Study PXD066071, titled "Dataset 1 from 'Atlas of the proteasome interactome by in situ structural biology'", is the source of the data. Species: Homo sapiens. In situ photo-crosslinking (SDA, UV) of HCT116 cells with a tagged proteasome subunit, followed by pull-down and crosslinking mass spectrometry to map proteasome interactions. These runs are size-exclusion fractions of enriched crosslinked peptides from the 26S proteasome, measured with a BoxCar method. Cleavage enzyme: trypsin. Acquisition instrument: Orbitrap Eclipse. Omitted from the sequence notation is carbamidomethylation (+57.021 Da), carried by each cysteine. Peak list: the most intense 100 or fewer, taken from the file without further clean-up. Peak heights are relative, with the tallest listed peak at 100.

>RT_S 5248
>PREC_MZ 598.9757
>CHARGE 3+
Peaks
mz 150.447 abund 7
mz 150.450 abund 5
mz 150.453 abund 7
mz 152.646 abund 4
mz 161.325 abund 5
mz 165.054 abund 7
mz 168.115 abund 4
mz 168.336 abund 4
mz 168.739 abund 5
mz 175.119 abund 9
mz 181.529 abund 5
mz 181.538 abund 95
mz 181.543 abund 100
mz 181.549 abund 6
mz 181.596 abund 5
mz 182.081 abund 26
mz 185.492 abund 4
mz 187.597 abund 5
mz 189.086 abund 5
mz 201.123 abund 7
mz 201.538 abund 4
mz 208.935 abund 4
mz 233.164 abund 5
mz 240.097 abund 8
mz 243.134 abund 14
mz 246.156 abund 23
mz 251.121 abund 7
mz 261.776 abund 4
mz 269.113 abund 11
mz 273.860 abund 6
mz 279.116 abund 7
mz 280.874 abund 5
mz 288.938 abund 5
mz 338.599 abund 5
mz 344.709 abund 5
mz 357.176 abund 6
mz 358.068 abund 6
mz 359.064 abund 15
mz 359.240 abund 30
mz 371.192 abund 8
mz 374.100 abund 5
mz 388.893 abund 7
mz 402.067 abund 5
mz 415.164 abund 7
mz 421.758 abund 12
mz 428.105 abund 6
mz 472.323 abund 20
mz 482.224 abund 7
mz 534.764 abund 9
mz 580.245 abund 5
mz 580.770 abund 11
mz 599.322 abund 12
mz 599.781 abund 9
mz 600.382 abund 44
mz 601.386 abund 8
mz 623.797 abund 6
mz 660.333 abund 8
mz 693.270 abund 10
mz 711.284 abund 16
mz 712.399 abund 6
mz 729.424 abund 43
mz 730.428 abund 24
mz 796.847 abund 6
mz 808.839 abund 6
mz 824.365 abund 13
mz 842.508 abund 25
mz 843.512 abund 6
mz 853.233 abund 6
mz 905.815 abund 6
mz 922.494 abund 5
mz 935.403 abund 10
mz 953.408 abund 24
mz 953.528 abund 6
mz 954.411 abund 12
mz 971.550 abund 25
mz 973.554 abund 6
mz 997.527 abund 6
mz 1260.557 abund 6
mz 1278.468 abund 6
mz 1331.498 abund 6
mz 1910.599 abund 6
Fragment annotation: 175.119 [y1 +R], 246.156 [y2 +A], 359.240 [y3 +L], 472.323 [y4 +L], 729.424 [y6 +EQ], 842.508 [y7 +I], 421.758 [y7²⁺], 971.550 [y8 +E], 279.116 [b2 +MF], 711.284 [b6], 824.365 [b7 +I], 953.408 [b8 +E], 712.399 [y6-NH3], 693.270 [b6-H2O], 935.403 [b8-H2O], 251.121 [a2], 371.192 [int IEQ], 730.428 [y6 M+1], 843.512 [y7 M+1], 954.411 [b8 M+1]
What it could be:
  MFETMAIEIEQLLAR (0.99)
Calculated monoisotopic mass: 1793.9056 Da | Mass error: -0.2 ppm | Explained intensity: 34% | Bond coverage: 9 of 14 | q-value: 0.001 | Measured neutral mass: 1793.905 Da | Order taken from the database: M1-F2, E3-A6, E10-Q11